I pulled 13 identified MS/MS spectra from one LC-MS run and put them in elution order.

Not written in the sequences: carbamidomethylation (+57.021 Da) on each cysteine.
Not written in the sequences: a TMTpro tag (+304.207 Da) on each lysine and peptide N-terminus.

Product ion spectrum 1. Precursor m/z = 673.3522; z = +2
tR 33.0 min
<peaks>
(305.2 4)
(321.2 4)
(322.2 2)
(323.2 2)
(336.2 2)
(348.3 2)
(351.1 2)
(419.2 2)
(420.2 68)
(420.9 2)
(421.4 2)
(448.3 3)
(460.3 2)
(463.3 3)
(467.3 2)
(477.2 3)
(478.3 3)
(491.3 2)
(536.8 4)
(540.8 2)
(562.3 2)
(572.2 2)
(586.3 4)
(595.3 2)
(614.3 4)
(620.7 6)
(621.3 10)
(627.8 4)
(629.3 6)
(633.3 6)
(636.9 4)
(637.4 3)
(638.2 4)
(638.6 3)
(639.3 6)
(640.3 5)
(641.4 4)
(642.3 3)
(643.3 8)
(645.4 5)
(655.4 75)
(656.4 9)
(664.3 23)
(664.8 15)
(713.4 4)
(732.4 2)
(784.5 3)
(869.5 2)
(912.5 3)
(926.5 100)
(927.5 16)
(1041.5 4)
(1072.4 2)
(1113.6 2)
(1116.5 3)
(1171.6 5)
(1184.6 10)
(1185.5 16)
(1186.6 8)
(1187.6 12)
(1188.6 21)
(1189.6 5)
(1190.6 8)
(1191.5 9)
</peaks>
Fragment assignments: {"y5": 633.3, "y6": 732.4, "y8": 926.5, "b1": 420.2, "b2": 477.2, "b3": 614.3, "b4": 713.4, "b5": 784.5, "b6": 912.5, "b8": 1171.6, "precursor-H2O^2": 664.3, "y8+i": 927.5}
Possible sequences:
  DGHVAQCVR | 99%
Mods: only the fixed ones
Observed mass: 1344.690 Da

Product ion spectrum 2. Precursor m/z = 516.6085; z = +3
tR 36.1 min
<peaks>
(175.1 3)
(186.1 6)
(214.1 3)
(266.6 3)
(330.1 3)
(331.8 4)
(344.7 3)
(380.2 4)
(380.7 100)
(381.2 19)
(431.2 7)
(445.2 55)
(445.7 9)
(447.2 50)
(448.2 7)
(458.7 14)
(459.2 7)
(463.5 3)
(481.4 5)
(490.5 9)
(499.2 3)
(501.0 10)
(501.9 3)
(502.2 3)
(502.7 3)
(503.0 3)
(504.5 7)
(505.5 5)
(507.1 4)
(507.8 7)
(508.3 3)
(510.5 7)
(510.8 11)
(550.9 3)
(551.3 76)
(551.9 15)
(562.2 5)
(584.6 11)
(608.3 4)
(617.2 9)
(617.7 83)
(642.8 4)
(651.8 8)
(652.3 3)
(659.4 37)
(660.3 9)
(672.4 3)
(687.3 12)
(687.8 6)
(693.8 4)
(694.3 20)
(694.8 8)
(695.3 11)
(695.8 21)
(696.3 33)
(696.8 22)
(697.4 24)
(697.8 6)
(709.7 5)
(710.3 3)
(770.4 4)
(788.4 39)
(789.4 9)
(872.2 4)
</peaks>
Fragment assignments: {"y1": 175.1, "y5": 447.2, "y6": 562.2, "y7": 659.4, "y7^2": 330.1, "y8": 788.4, "b4^2": 380.7, "b5^2": 445.2, "b7^2": 551.3, "b9^2": 608.3, "b10^2": 651.8, "b11^2": 687.3, "a3": 617.7, "precursor-H2O^3": 510.8, "y5+i": 448.2, "y7+i": 660.3, "y8+i": 789.4}
Possible sequences:
  ARLDEPDGGSAR | 99%
Mods: only the fixed ones
Observed mass: 1546.804 Da

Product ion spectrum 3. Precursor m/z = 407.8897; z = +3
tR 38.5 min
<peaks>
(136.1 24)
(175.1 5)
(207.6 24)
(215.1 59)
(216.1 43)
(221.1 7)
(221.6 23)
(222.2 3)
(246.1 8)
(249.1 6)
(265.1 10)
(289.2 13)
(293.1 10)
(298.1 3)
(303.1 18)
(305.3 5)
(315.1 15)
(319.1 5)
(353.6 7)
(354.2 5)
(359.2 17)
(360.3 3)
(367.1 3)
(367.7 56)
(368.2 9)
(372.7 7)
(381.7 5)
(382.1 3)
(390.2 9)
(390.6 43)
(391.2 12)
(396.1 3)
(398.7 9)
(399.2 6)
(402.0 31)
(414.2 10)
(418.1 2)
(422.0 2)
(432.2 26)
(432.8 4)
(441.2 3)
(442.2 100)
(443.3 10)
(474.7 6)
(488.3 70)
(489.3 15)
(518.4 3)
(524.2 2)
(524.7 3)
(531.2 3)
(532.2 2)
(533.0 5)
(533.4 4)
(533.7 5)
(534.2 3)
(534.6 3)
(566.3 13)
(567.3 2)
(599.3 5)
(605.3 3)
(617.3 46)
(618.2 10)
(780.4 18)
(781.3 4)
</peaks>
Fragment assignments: {"y1": 175.1, "y2": 246.1, "y3": 359.2, "y4": 488.3, "y5": 617.3, "y6": 780.4, "y6^2": 390.6, "b1": 442.2, "b1^2": 221.6, "b2": 605.3, "b2^2": 303.1, "b3^2": 367.7, "b4^2": 432.2, "y5-H2O": 599.3, "a1": 414.2, "precursor-H2O^3": 402.0, "Y immonium": 136.1, "y3+i": 360.3, "b1+i": 443.3, "y4+i": 489.3, "y5+i": 618.2, "y6+i": 781.3}
Possible sequences:
  HYEEIAR | 99%
Mods: only the fixed ones
Observed mass: 1220.647 Da

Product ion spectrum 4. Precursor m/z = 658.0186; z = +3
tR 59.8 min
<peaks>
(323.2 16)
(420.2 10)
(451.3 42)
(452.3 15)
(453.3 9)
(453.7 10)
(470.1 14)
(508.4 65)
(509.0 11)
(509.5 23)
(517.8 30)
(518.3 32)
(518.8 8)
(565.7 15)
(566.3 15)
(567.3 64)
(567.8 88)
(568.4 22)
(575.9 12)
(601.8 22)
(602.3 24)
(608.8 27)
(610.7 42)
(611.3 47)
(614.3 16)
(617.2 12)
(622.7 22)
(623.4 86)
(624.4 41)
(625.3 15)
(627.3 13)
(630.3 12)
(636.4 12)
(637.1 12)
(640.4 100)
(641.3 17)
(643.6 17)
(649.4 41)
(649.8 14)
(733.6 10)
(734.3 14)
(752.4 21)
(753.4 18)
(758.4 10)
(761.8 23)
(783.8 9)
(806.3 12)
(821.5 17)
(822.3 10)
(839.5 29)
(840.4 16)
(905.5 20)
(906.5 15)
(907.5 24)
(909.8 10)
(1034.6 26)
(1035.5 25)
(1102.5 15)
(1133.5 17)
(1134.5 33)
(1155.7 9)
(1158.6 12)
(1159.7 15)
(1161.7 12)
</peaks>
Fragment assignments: {"y1": 451.3, "y2": 508.4, "y3": 623.4, "y4": 752.4, "y5": 839.5, "y5^2": 420.2, "y6^2": 470.1, "b6": 905.5, "b7": 1034.6, "b7^2": 518.3, "b8": 1133.5, "b8^2": 567.8, "b9^2": 611.3, "y5-H2O": 821.5, "y1+i": 452.3, "y3+i": 624.4, "y5-H2O+i": 822.3, "y5+i": 840.4}
Possible sequences:
  ESLGDVEVSEDGK | 99%
Mods: only the fixed ones
Observed mass: 1971.034 Da

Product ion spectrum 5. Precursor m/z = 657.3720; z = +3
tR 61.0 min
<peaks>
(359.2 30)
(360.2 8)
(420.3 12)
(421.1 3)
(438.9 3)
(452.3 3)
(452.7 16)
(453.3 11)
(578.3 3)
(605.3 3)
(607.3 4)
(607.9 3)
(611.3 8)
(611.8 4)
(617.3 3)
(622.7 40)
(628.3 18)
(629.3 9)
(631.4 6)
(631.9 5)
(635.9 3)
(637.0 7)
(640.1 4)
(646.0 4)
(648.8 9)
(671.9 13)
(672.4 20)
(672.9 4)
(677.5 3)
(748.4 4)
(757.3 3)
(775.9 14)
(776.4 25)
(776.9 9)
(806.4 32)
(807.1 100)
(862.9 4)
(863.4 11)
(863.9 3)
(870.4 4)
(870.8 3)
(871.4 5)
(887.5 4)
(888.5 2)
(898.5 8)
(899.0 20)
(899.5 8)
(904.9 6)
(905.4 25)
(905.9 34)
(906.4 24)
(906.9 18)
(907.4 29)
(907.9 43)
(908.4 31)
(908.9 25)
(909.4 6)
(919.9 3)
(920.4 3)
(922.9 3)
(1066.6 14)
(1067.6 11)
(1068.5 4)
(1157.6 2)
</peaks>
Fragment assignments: {"y3": 359.2, "y6": 628.3, "y7": 757.3, "y8": 870.4, "y10": 1066.6, "y11^2": 611.8, "y15^2": 776.4, "b1": 420.3, "b3": 578.3, "b4": 677.5, "b5": 748.4, "b6^2": 452.7, "b9^2": 607.3, "b10^2": 672.4, "b13^2": 806.4, "b14^2": 863.4, "b15^2": 899.0, "y6-NH3": 611.3, "b6-NH3": 887.5, "y3+i": 360.2, "b1+i": 421.1, "y6+i": 629.3, "b6-NH3+i": 888.5, "y10+i": 1067.6}
Possible sequences:
  DSAVARPVLEGPDIAR | 99%
Mods: only the fixed ones
Observed mass: 1969.094 Da

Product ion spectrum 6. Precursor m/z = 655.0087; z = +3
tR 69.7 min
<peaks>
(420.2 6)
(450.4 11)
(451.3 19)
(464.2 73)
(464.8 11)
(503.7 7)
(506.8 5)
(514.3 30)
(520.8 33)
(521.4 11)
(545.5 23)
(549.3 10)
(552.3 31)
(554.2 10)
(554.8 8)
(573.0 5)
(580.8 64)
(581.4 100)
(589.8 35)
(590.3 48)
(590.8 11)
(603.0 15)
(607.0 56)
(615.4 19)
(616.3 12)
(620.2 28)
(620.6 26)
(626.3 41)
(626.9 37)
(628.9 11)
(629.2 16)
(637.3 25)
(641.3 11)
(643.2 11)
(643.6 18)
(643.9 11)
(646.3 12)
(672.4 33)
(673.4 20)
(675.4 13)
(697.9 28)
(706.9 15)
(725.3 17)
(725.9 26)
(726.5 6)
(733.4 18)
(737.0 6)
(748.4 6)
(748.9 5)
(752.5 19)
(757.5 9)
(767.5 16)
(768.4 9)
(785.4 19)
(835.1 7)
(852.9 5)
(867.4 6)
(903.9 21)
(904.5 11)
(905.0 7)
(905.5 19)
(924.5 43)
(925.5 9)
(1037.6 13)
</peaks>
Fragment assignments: {"y5": 514.3, "y6": 615.4, "y7": 672.4, "y8": 785.4, "b8^2": 554.2, "b9^2": 589.8, "b10^2": 646.3, "b12^2": 725.3, "b9-H2O^2": 580.8}
Possible sequences:
  AGAGWQMTAIGTPANGR | 90%
Mods: only the fixed ones
Observed mass: 1962.004 Da

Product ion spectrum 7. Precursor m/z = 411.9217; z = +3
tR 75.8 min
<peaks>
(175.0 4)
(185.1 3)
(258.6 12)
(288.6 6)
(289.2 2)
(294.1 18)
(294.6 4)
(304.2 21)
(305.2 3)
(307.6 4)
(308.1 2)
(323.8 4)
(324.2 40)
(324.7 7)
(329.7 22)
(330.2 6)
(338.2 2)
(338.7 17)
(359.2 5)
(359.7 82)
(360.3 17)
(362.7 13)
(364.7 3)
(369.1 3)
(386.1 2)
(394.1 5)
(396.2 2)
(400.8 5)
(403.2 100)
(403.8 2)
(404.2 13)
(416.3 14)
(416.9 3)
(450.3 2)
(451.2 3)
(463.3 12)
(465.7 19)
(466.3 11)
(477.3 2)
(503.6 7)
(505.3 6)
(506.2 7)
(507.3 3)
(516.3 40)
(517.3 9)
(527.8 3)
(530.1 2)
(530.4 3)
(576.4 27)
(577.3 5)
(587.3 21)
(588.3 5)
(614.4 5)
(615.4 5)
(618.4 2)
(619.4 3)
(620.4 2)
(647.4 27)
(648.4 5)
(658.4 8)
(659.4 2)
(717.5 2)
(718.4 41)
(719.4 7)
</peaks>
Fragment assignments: {"y1": 175.0, "y2": 304.2, "y3": 403.2, "y4": 516.3, "y4^2": 258.6, "y5": 587.3, "y5^2": 294.1, "y6": 658.4, "y6^2": 329.7, "b2": 463.3, "b3": 576.4, "b4": 647.4, "b4^2": 324.2, "b5": 718.4, "b5^2": 359.7, "b6^2": 416.3, "b7^2": 465.7, "y4+i": 517.3, "b3+i": 577.3, "y5+i": 588.3, "b4+i": 648.4, "y6+i": 659.4, "b5+i": 719.4}
Possible sequences:
  SALAALVER | 99%
Mods: only the fixed ones
Observed mass: 1232.743 Da

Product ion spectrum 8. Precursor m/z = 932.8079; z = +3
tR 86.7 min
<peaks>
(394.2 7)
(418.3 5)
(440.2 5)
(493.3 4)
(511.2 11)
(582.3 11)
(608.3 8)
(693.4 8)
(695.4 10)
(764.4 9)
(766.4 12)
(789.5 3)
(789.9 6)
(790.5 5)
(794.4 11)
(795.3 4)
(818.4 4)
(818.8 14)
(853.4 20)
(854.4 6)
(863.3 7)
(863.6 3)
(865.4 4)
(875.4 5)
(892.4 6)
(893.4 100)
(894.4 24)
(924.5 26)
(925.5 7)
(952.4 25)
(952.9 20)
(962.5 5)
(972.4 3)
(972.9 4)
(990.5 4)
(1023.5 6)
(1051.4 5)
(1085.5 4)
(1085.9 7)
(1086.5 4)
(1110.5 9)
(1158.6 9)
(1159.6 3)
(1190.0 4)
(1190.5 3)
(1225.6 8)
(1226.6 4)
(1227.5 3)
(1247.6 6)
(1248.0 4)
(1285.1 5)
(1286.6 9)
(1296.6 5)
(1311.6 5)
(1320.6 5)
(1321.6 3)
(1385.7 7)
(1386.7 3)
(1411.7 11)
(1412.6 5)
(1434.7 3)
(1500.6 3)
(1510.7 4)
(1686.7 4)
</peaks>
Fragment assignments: {"y4": 440.2, "y5": 511.2, "y6": 582.3, "y7": 695.4, "y8": 766.4, "y9": 853.4, "y10": 924.5, "y11": 1023.5, "y13": 1225.6, "y14": 1296.6, "y15": 1411.7, "y16": 1510.7, "y20^2": 952.4, "y23^2": 1190.0, "b1": 418.3, "b3": 764.4, "b4": 893.4, "b5": 990.5, "b7": 1158.6, "b8": 1286.6, "b9": 1385.7, "b10": 1500.6, "b12": 1686.7, "b17^2": 1051.4, "b21^2": 1247.6, "b23^2": 1311.6, "y5-H2O": 493.3, "b4-H2O": 875.4, "a4": 865.4, "a5": 962.5, "y12 or y22^2": 1110.5, "y9+i": 854.4, "b4+i": 894.4, "y10+i": 925.5, "b7+i": 1159.6, "y13+i": 1226.6, "b9+i": 1386.7, "y15+i": 1412.6}
Possible sequences:
  ICWEPPAQVDADSVASALAAHGAR | 99%
Mods: only the fixed ones
Observed mass: 2795.402 Da

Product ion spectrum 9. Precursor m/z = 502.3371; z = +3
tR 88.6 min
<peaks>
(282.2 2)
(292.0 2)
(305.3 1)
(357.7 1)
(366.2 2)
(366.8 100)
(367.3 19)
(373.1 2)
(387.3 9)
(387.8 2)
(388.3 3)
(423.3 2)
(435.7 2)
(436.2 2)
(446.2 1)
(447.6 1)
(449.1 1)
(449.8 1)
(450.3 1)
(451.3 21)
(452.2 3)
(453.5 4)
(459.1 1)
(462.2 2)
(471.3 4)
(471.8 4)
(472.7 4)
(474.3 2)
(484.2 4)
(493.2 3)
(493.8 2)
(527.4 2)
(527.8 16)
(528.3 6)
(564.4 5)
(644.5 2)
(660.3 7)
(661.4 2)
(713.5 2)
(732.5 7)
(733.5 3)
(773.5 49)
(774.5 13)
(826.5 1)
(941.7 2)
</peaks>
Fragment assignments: {"y1": 451.3, "y2": 564.4, "y4": 732.5, "y4^2": 366.8, "b3": 660.3, "b4": 773.5, "b4^2": 387.3, "b7^2": 527.8, "y1+i": 452.2, "b3+i": 661.4, "y4+i": 733.5, "b4+i": 774.5}
Possible sequences:
  EILIPALK | 99%
Mods: only the fixed ones
Observed mass: 1503.989 Da

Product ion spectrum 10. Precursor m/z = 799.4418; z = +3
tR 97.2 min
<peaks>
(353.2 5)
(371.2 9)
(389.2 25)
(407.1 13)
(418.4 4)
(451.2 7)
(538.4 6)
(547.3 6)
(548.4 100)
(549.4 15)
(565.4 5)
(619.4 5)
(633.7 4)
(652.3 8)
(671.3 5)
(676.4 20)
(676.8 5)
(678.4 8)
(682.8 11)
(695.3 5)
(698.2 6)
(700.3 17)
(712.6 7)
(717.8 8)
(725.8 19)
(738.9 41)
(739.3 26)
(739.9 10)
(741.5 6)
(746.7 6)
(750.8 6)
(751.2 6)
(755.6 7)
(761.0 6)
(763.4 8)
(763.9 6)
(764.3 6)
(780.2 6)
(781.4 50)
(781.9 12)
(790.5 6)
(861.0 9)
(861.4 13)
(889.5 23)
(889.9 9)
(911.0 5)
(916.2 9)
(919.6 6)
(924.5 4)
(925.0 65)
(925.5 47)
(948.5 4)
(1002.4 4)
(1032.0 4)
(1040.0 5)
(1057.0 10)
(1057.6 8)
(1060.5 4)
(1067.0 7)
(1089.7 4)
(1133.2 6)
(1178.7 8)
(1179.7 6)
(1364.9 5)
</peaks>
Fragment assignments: {"y1": 451.2, "y2": 548.4, "y3": 619.4, "y4": 676.4, "y7": 919.6, "b1": 418.4, "b8": 1178.7, "b9^2": 682.8, "b10^2": 739.3, "b13^2": 861.4, "b14^2": 889.5, "b15^2": 925.0, "b15-H2O^2": 916.2, "y2+i": 549.4, "b8+i": 1179.7}
Possible sequences:
  ISGSLETWWIGGEGAPK | 90%
Mods: only the fixed ones
Observed mass: 2395.304 Da

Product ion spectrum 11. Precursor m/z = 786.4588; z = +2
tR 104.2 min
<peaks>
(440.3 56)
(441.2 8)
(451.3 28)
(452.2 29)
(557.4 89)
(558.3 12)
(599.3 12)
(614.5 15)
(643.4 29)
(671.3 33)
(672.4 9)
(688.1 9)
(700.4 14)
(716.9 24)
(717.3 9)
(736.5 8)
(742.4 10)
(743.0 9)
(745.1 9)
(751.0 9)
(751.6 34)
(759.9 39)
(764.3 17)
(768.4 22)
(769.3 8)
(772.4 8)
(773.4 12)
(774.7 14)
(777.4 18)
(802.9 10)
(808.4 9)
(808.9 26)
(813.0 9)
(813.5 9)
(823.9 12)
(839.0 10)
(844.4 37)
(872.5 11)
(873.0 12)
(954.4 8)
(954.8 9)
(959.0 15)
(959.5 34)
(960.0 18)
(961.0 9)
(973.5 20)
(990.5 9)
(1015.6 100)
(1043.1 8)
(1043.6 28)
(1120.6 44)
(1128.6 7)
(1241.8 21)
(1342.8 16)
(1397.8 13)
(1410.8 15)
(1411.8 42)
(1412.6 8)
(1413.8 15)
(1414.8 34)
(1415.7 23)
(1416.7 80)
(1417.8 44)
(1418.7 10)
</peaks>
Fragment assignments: {"y5": 557.4, "y8": 872.5, "y9": 973.5, "y10": 1120.6, "b1": 452.2, "b2": 599.3, "b3": 700.4, "b4": 813.5, "b6": 1015.6, "b7": 1128.6, "b8": 1241.8, "b10": 1397.8, "y7-NH3": 742.4, "precursor-H2O^2": 777.4, "y5+i": 558.3}
Possible sequences:
  FFTISDLIGVR | 99%
Mods: only the fixed ones
Observed mass: 1570.903 Da

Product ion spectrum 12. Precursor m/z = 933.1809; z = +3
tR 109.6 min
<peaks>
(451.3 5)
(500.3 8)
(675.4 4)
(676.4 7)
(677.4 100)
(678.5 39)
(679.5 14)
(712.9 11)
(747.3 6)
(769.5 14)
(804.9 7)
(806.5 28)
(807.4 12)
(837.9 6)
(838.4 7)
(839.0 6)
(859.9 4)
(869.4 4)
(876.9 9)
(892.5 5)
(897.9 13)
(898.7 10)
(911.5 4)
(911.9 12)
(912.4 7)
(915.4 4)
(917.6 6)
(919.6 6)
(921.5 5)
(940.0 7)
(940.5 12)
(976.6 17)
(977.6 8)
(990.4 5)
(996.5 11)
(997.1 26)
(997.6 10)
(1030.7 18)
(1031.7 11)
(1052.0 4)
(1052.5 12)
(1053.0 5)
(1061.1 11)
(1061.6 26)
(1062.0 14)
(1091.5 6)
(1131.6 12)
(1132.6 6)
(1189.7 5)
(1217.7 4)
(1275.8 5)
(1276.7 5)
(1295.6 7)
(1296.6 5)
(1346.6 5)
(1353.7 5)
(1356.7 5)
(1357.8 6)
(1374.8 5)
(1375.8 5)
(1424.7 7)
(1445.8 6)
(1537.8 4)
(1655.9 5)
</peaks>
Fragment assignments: {"y1": 451.3, "y3": 677.4, "y4": 806.5, "y5": 919.6, "y6": 976.6, "y11^2": 712.9, "y18^2": 1062.0, "b3": 675.4, "b5": 917.6, "b6": 1030.7, "b7": 1131.6, "b9": 1275.8, "b10": 1374.8, "b11": 1445.8, "b14^2": 837.9, "b15^2": 911.9, "b16^2": 940.5, "b17^2": 996.5, "b18^2": 1061.6, "b18-H2O^2": 1052.0, "y3+i": 678.5, "y4+i": 807.4, "y6+i": 977.6, "b6+i": 1031.7, "b7+i": 1132.6, "b9+i": 1276.7}
Possible sequences:
  LAWELLTGSVADGGFGLEPEK | 99%
Mods: only the fixed ones
Observed mass: 2796.521 Da

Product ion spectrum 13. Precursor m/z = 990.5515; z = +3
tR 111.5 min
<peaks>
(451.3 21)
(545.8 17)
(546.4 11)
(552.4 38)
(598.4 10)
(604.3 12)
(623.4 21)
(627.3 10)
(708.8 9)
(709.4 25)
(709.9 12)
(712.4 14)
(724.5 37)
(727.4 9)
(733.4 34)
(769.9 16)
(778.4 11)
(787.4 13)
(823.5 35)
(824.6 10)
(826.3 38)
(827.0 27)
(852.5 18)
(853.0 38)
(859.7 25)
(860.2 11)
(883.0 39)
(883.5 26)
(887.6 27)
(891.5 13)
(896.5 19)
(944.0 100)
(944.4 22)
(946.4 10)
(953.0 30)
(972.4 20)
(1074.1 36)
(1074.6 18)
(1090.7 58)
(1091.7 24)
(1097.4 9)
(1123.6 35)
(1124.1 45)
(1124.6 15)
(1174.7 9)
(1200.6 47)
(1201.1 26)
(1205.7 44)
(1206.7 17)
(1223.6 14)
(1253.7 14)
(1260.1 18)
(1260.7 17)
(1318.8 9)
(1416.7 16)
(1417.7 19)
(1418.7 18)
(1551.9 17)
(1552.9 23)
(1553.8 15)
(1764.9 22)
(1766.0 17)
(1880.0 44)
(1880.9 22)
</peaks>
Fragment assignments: {"y1": 451.3, "y2": 552.4, "y3": 623.4, "y4": 724.5, "y5": 823.5, "y8": 1090.7, "y8^2": 545.8, "y9": 1205.7, "y10": 1318.8, "b3": 604.3, "b4": 733.4, "b8": 1253.7, "b10^2": 712.4, "b11^2": 769.9, "b12^2": 826.3, "b13": 1764.9, "b13^2": 883.0, "b14": 1880.0, "b17^2": 1074.1, "b18^2": 1123.6, "b21^2": 1260.1, "b20-H2O^2": 1200.6, "y5+i": 824.6, "y8+i": 1091.7, "y9+i": 1206.7, "b13+i": 1766.0, "b14+i": 1880.9}
Possible sequences:
  AEVEPFFEGLDLLDPGLVTATK | 99%
Mods: only the fixed ones
Observed mass: 2968.633 Da

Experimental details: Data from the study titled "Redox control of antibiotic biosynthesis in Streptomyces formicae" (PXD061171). The sample was sourced from Streptomyces formicae. Sample conditions: material: whole-cell biomass; medium: SFM agar; time: 5 days growth. Protease used: trypsin. The spectra come from Orbitrap Eclipse, and fragmentation was by CID. Low-resolution MS/MS; allow 0.5 m/z on fragment masses.